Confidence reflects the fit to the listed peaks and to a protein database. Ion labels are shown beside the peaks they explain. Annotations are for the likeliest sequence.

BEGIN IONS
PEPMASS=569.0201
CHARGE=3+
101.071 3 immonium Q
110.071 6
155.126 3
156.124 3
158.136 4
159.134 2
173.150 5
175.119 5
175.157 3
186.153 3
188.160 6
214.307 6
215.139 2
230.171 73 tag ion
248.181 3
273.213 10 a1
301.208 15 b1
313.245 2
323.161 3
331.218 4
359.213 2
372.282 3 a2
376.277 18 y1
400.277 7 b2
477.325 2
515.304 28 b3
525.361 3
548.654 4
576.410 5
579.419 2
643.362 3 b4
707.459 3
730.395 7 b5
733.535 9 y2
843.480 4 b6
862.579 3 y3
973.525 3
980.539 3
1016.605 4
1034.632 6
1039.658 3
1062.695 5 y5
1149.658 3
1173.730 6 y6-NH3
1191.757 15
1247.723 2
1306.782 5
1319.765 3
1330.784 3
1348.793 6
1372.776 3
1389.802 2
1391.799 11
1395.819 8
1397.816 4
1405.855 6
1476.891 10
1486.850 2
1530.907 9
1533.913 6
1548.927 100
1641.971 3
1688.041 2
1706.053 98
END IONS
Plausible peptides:
* (+229.16)-AVDQSIEK(+229.16)K(+229.16) | 0.99
PTMs: a TMT 6/10/11-plex tag on the N-terminus, a TMT 6/10/11-plex tag on K8 and a TMT 6/10/11-plex tag on K9
Calculated monoisotopic mass: 1704.0390 Da
Precursor error: -0.3 ppm
Bond coverage: 8 of 8
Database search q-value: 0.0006
Source protein: Lysosome membrane protein 2 (SCARB2, Q14108)
Protein's organism: Homo sapiens
Order taken from the database: none

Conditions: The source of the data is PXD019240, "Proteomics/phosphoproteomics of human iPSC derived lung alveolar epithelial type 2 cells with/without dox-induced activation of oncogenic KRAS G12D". The sample comes from Homo sapiens. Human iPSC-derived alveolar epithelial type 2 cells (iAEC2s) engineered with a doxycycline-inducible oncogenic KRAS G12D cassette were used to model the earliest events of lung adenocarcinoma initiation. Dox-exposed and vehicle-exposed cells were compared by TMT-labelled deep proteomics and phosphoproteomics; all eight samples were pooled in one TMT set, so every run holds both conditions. Experimental condition: strain: iPSC line with NKX2-1 GFP and SFTPC tdTomato reporters; material: iPSC-derived alveolar epithelial type 2 cells; genotype: doxycycline-inducible KRAS G12D in AAVS1; extract: whole proteome; tmt mix: doxycycline vs vehicle. The digestion used trypsin. MS/MS acquired on Q Exactive HF-X. The software merged each recognised isotope cluster into one peak at charge 1.